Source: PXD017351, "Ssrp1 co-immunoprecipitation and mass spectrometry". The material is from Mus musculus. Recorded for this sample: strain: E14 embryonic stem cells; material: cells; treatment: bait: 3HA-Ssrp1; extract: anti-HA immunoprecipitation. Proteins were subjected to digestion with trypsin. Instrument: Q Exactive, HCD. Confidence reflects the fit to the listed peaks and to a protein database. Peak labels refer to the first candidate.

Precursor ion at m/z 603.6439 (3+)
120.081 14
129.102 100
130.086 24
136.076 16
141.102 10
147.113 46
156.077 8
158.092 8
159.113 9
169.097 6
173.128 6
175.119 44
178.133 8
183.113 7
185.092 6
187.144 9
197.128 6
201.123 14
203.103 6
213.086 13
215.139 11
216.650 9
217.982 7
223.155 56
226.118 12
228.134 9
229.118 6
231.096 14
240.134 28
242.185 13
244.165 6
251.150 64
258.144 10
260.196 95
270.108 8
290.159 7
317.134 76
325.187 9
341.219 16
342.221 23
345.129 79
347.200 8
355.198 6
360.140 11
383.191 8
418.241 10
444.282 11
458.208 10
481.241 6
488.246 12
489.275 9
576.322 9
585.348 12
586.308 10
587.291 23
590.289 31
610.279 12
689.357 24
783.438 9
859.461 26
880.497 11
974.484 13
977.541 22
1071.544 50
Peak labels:
y1 +R	175.119
y3 +AT	347.200
y5 +NE	590.289
y6 +V	689.357
y8 +GL	859.461
y9 +D	974.484
y10 +P	1071.544
b2 +HL	251.150
b4 +TE	481.241
b5 +E	610.279
y1-NH3	158.092
a2	223.155
int. PDG	270.108
int. EKP	355.198
int. TEE	360.140
int. PDGL	383.191
Hits:
1. HLTEEKPDGLVNEATR (0.99)
Mods: none; Monoisotopic mass: 1807.9064 Da; Matched intensity: 30%; Bond coverage: 10 of 15; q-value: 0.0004; Source protein: Zinc-regulated GTPase metalloprotein activator 1 (Zng1, Q8VEH6); Protein positions: 175-190; Measured neutral mass: 1807.910 Da; Stretches of unproven order: H1-L2, T3-E4, G9-L10, N12-E13, A14-T15